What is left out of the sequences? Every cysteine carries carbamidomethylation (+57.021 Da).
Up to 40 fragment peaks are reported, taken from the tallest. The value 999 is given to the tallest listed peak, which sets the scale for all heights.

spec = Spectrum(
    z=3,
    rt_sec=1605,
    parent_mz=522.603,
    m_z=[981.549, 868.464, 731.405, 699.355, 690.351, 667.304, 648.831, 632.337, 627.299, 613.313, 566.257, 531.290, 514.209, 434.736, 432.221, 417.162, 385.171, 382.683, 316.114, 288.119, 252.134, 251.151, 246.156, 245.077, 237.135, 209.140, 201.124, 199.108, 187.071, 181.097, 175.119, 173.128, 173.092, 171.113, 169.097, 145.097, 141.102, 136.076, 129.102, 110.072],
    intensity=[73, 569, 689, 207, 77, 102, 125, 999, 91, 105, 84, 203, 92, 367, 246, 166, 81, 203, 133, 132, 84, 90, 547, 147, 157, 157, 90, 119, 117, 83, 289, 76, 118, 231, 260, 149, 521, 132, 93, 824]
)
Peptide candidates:
1. APTADEIHVTVGEAR, probability 99%
Modified residues: none | Elemental formula: C66H108N20O24 | Calculated monoisotopic mass: 1564.7845 Da | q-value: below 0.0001 | Source protein: Protein kinase C (PRKCG, A0ABI7YKQ7) | Position in protein: 289-303 | Organism: Felis catus | Precursor neutral mass: 1564.787 Da
Fragment annotation: 110.072 immonium H, 141.102 a2, 145.097 int(TA-CO), 169.097 b2, 171.113 int(PT-CO), 173.092 int(TA), 173.128 int(VT-CO), 175.119 y1, 181.097 int(PT-H2O), 187.071 int(AD), 199.108 int(PT), 201.124 int(VT), 209.140 int(HV-CO), 237.135 int(HV), 245.077 int(DE), 246.156 y2, 251.151 int(IH), 252.134 b3-H2O, 288.119 int(TAD), 316.114 int(ADE), 385.171 int(PTAD), 417.162 int(TADE), 432.221 y4, 434.736 y8++, 531.290 y5, 613.313 y11++, 627.299 int(PTADEI), 632.337 y6, 648.831 y12++, 690.351 y13-H2O++, 699.355 y13++, 731.405 y7, 868.464 y8, 981.549 y9

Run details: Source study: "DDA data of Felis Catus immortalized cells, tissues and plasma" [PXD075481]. The sample was obtained from Felis catus. Conditions of this sample: material: brain tissue; health: healthy. The digest was prepared with trypsin. Spectra were acquired by HCD fragmentation; the instrument was Q Exactive HF.